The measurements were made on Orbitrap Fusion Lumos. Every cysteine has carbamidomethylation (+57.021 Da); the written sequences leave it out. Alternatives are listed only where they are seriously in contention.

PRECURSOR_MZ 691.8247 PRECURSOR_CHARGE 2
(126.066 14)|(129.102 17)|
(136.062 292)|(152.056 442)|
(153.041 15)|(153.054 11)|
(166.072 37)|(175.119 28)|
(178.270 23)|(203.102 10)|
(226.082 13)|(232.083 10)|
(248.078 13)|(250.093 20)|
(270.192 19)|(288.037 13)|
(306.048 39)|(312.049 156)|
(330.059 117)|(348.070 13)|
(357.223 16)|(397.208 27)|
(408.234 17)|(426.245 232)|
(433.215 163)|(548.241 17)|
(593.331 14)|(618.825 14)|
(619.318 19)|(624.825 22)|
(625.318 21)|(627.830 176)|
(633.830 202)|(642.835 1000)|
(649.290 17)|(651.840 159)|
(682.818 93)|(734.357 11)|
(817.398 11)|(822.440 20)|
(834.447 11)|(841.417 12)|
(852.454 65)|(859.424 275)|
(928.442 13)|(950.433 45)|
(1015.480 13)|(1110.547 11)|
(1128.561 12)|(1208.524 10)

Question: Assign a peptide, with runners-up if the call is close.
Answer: RLSS[Phospho]PLTDSGNR, probability 99%

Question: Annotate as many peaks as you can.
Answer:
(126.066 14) [n/a]|(129.102 17) [n/a]|
(136.062 292) [n/a]|(152.056 442) [n/a]|
(153.041 15) [n/a]|(153.054 11) [n/a]|
(166.072 37) [n/a]|(175.119 28) [y1]|
(178.270 23) [n/a]|(203.102 10) [n/a]|
(226.082 13) [n/a]|(232.083 10) [n/a]|
(248.078 13) [n/a]|(250.093 20) [n/a]|
(270.192 19) [b2]|(288.037 13) [n/a]|
(306.048 39) [n/a]|(312.049 156) [n/a]|
(330.059 117) [n/a]|(348.070 13) [n/a]|
(357.223 16) [b3]|(397.208 27) [n/a]|
(408.234 17) [n/a]|(426.245 232) [b4-98]|
(433.215 163) [y4]|(548.241 17) [y5]|
(593.331 14) [n/a]|(618.825 14) [n/a]|
(619.318 19) [n/a]|(624.825 22) [n/a]|
(625.318 21) [n/a]|(627.830 176) [n/a]|
(633.830 202) [n/a]|(642.835 1000) [p-98^2]|
(649.290 17) [y6]|(651.840 159) [n/a]|
(682.818 93) [p-18^2]|(734.357 11) [b6]|
(817.398 11) [b7-18]|(822.440 20) [n/a]|
(834.447 11) [n/a]|(841.417 12) [y8-18]|
(852.454 65) [b8-98]|(859.424 275) [y8]|
(928.442 13) [y9-98]|(950.433 45) [b8]|
(1015.480 13) [y10-98]|(1110.547 11) [b11-98]|
(1128.561 12) [y11-98]|(1208.524 10) [b11]

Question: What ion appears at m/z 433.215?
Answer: m/z 433.215 is y4: the last 4 residues (SGNR), charge 1+.

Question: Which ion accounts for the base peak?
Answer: The ion at m/z 642.835 is p-98^2, corresponding to the whole peptide after loss of phosphoric acid.

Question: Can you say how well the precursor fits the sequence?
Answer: The error is -0.2 ppm, given a calculated m/z of 691.8248.

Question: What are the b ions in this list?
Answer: b2, b3, b6, b8 and b11.